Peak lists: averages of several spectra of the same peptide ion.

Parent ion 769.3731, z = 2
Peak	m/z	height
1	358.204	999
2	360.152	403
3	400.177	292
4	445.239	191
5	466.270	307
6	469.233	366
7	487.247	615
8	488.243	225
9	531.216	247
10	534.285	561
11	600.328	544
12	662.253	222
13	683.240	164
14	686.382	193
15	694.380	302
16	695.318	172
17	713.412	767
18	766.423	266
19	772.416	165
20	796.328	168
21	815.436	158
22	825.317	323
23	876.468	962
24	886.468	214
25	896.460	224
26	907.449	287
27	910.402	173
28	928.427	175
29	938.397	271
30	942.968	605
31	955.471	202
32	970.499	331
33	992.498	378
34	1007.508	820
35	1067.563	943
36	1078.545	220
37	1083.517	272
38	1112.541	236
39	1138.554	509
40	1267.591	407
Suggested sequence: AAGAEMMYLLEPNK, secure
Modified residues: none
Cleavages seen: 8 of 13
Residues whose order the peaks leave open: A1-A4, P12-K14
Peak identities:
- y3, 358.204
- y7, 876.468
- y8, 1007.508
- y6, 713.412
- y4, 487.247
- y5, 600.328
- y9, 1138.554
- y10, 1267.591
- y4-H2O, 469.233
- b8, 825.317
- b5, 400.177
- b9, 938.397
- b6, 531.216
- y4+i, 488.243
- b7, 662.253
- a9, 910.402

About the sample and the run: This sample is of Zea mays origin. Fragmented using CID.